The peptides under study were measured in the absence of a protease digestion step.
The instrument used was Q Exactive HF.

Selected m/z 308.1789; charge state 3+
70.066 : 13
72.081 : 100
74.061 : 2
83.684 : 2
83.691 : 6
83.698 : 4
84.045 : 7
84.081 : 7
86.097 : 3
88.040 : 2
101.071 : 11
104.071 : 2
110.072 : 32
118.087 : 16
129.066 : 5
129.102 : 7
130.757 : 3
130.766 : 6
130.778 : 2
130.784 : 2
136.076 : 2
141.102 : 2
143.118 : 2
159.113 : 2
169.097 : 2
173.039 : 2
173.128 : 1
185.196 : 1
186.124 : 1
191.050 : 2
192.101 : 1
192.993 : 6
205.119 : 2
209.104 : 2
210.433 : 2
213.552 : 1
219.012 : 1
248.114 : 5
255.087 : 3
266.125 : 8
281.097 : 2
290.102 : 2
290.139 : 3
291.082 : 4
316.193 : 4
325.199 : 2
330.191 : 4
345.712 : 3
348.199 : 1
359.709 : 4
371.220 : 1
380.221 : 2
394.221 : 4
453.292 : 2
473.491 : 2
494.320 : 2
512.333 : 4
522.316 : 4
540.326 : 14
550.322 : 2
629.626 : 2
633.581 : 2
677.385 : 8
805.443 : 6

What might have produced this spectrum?
GAHKRPASV
Confidence in the match: 99%

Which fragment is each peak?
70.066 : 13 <imm P>
72.081 : 100 <imm V>
74.061 : 2 <unknown>
83.684 : 2 <unknown>
83.691 : 6 <unknown>
83.698 : 4 <unknown>
84.045 : 7 <unknown>
84.081 : 7 <imm K-NH3>
86.097 : 3 <unknown>
88.040 : 2 <unknown>
101.071 : 11 <a(2)>
104.071 : 2 <unknown>
110.072 : 32 <imm H>
118.087 : 16 <y(1)>
129.066 : 5 <b(2)>
129.102 : 7 <unknown>
130.757 : 3 <unknown>
130.766 : 6 <unknown>
130.778 : 2 <unknown>
130.784 : 2 <unknown>
136.076 : 2 <unknown>
141.102 : 2 <internal PA-CO>
143.118 : 2 <unknown>
159.113 : 2 <unknown>
169.097 : 2 <internal PA>
173.039 : 2 <unknown>
173.128 : 1 <unknown>
185.196 : 1 <unknown>
186.124 : 1 <unknown>
191.050 : 2 <unknown>
192.101 : 1 <unknown>
192.993 : 6 <unknown>
205.119 : 2 <y(2)>
209.104 : 2 <internal AH>
210.433 : 2 <unknown>
213.552 : 1 <unknown>
219.012 : 1 <unknown>
248.114 : 5 <b(3)-H2O>
255.087 : 3 <unknown>
266.125 : 8 <b(3)>
281.097 : 2 <unknown>
290.102 : 2 <unknown>
290.139 : 3 <unknown>
291.082 : 4 <unknown>
316.193 : 4 <unknown>
325.199 : 2 <internal RPA>
330.191 : 4 <unknown>
345.712 : 3 <unknown>
348.199 : 1 <unknown>
359.709 : 4 <b(7)²⁺>
371.220 : 1 <unknown>
380.221 : 2 <unknown>
394.221 : 4 <b(4)>
453.292 : 2 <internal KRPA>
473.491 : 2 <unknown>
494.320 : 2 <unknown>
512.333 : 4 <unknown>
522.316 : 4 <unknown>
540.326 : 14 <unknown>
550.322 : 2 <b(5)>
629.626 : 2 <unknown>
633.581 : 2 <unknown>
677.385 : 8 <unknown>
805.443 : 6 <b(8)>

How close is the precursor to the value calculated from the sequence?
Calculation gives m/z 308.1788, hence an error of +0.5 ppm.

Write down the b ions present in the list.
b2, b3, b4, b5, b7 and b8.

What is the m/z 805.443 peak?
m/z 805.443 is due to b(8), that is, the first 8 residues (GAHKRPAS), charge 1+.